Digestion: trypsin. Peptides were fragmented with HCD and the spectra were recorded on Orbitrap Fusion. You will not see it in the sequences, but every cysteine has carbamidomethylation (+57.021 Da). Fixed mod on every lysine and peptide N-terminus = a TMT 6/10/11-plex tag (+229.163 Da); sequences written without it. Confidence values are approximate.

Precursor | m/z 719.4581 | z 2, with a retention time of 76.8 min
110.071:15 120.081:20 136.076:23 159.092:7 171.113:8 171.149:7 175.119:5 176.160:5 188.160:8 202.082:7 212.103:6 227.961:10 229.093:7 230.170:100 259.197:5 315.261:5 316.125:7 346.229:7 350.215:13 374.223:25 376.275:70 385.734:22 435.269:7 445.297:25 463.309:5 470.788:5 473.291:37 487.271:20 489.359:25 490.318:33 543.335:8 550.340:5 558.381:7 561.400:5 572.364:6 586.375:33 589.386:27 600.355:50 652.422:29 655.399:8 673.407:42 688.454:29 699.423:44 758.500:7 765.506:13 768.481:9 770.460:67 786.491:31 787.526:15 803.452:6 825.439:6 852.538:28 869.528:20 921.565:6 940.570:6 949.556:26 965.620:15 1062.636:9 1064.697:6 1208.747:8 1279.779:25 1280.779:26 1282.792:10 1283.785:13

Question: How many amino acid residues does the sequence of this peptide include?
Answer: Length: 9 residues.

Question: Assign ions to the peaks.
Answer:
ion	m/z
imm(Y)	136.076
intact tag	230.170
a1	259.197
a2	346.229
b2	374.223
y1	376.275
a3	445.297
b3	473.291
y2	489.359
a4	558.381
b4	586.375
y3	652.422
b5-H2O	655.399
b5	673.407
a6	758.500
y4	765.506
b6-H2O	768.481
b6	786.491
y5	852.538
a7	921.565
b7	949.556
y6	965.620
b8	1062.636
y7	1064.697

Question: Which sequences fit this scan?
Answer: GSVISLYLK
Probability correct: 0.99

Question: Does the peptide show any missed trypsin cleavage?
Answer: There are none.

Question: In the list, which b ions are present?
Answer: b2, b3, b4, b5, b6, b7 and b8.

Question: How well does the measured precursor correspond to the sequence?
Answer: The error is +0.6 ppm, given a calculated m/z of 719.4577.

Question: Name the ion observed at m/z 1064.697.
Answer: m/z 1064.697 is due to y7, that is, the last 7 residues (VISLYLK), charge 1+.